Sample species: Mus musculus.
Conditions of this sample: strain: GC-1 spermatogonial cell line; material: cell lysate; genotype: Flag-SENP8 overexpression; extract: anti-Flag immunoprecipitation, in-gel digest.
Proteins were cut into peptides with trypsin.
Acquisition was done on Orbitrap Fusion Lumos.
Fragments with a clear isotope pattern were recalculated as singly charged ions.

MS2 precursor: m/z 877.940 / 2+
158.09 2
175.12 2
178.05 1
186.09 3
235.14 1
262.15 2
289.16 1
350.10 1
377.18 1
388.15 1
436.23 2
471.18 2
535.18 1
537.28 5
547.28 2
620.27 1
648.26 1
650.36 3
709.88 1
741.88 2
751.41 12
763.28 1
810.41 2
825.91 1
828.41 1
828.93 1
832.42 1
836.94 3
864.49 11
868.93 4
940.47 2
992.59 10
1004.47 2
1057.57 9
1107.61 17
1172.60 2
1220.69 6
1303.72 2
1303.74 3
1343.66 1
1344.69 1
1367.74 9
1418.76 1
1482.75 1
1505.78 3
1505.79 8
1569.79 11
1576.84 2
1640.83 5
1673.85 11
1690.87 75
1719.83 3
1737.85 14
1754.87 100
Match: NASDM[Oxidation]IDKLTLTFNR (confidence 0.99)
Theoretical neutral mass: 1753.8669 Da; Bonds covered: 14 of 14; Precursor neutral mass: 1753.865 Da
Peak labels: 1754.87 precursor; 1107.61 y9; 751.41 y6; 864.49 y7; 1569.79 y13; 992.59 y8; 1367.74 y11; 1505.79 y13-CH4SO; 1220.69 y10; 1640.83 y14; 537.28 y4; 868.93 precursor-H2O^2; 186.09 b2; 1303.74 y11-CH4SO; 650.36 y5; 436.23 y3; 158.09 a2; 1004.47 b9; 175.12 y1; 940.47 b9-CH4SO; 471.18 b5-CH4SO; 741.88 y12^2; 535.18 b5; 388.15 b4; 1418.76 y12-CH4SO; 289.16 y2; 709.88 y12-CH4SO^2; 350.10 internal-SDM[Oxidation]; 1482.75 y12